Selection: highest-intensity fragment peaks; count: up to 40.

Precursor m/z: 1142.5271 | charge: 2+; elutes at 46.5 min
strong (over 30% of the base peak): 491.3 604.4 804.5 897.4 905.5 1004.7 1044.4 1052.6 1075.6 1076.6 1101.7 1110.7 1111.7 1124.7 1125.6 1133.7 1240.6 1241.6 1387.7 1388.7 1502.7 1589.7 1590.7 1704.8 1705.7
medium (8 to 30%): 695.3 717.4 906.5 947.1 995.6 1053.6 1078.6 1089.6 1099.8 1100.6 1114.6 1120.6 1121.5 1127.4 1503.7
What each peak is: 491.3 -> y5, 604.4 -> y6, 695.3 -> b6, 717.4 -> y7, 804.5 -> y8, 897.4 -> b8, 905.5 -> y9, 906.5 -> y9+i, 947.1 -> y18²⁺, 995.6 -> y19-H2O²⁺, 1004.7 -> y19²⁺, 1044.4 -> b9, 1052.6 -> y10, 1053.6 -> y10+i, 1121.5 -> y11-H2O, 1127.4 -> b10-H2O, 1133.7 -> precursor-H2O²⁺, 1240.6 -> y12, 1241.6 -> y12+i, 1387.7 -> y13, 1388.7 -> y13+i, 1502.7 -> y14, 1503.7 -> y14+i, 1589.7 -> y15, 1590.7 -> y15+i, 1704.8 -> y16, 1705.7 -> y16+i
Peptide call: YLDGMDSDFTSM(ox)TSLLTGSVK, probability 0.99
Elemental formula: C97H154N22O37S2; Theoretical neutral mass: 2283.0287 Da; Mass error: +4.8 ppm

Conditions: Conditions of this sample: run type: standard; material: synthetic tryptic peptide pool. Tandem mass spectra were obtained on Orbitrap Fusion ETD by means of CID fragmentation. The fragment scans are low resolution (about ±0.5 m/z). Sample: chemically synthesised peptides.